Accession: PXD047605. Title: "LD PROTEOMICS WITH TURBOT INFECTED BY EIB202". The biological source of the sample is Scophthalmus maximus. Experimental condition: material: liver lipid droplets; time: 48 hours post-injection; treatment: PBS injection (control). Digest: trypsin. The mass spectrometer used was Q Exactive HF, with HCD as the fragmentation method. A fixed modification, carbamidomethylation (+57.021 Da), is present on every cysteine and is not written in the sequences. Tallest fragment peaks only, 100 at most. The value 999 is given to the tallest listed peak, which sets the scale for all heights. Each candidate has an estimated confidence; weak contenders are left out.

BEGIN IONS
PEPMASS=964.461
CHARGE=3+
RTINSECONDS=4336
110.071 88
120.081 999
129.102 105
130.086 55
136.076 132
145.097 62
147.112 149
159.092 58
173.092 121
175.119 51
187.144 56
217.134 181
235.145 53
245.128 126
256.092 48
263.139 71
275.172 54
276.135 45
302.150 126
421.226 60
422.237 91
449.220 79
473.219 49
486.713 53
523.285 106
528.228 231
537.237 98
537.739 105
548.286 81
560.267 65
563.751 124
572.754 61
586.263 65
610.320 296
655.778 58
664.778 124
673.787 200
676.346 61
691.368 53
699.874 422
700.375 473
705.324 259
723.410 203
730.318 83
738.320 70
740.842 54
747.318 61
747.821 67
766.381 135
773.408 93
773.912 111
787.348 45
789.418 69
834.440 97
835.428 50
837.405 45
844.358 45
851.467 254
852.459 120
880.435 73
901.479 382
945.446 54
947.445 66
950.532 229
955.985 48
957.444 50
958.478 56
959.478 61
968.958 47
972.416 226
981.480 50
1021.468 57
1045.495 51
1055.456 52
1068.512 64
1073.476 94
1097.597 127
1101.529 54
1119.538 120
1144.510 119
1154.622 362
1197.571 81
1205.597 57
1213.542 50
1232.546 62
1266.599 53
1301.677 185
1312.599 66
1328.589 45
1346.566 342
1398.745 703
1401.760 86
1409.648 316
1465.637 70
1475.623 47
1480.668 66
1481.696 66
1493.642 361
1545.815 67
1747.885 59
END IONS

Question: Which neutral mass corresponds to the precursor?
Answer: Neutral mass = 3 × (m/z − 1.00728) = 2890.361 Da.

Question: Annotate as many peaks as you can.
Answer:
147.112  y1 +K
275.172  y2 +Q
422.237  y3 +F
523.285  y4 +T
610.320  y5 +S
723.410  y6 +L
851.467  y7 +Q
950.532  y8 +V
1097.597  y9 +F
1154.622  y10 +G
1301.677  y11 +F
1398.745  y12 +P
699.874  y12++
1545.815  y13 +F
773.408  y13++
1747.885  y15 +SD
173.092  b2 +TA
586.263  b5 +FHE
730.318  b7 +GS
787.348  b8 +G
844.358  b9 +G
972.416  b10 +Q
486.713  b10++
1073.476  b11 +T
537.237  b11++
1144.510  b12 +A
572.754  b12++
1346.566  b14 +SD
673.787  b14++
1493.642  b15 +F
747.318  b15++
129.102  y1-H2O
130.086  y1-NH3
834.440  y7-NH3
691.368  y12-NH3++
302.150  b3-H2O
1055.456  b11-H2O
528.228  b11-H2O++
563.751  b12-H2O++
664.778  b14-H2O++
1475.623  b15-H2O
738.320  b15-H2O++
145.097  a2
1465.637  a15
217.134  int(FP-CO)
245.128  int(FP)
276.135  int(FQ)
449.220  int(FPFG)
548.286  int(PFGFV)
676.346  int(PFGFVQ)
110.071  imm(H)
120.081  imm(F)
537.739  b11++ iso1
700.375  y12++ iso1
747.821  b15++ iso1
773.912  y13++ iso1

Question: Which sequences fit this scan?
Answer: TAFHEGSGGQTASDFPFGFVQLSTFQK
Estimated probability: 0.99

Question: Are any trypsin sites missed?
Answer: It has none.

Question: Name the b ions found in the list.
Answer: b2, b5, b7, b8, b9, b10, b11, b12, b14 and b15.

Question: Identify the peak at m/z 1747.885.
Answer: The ion at m/z 1747.885 is y15, corresponding to the last 15 residues (SDFPFGFVQLSTFQK), charge 1+.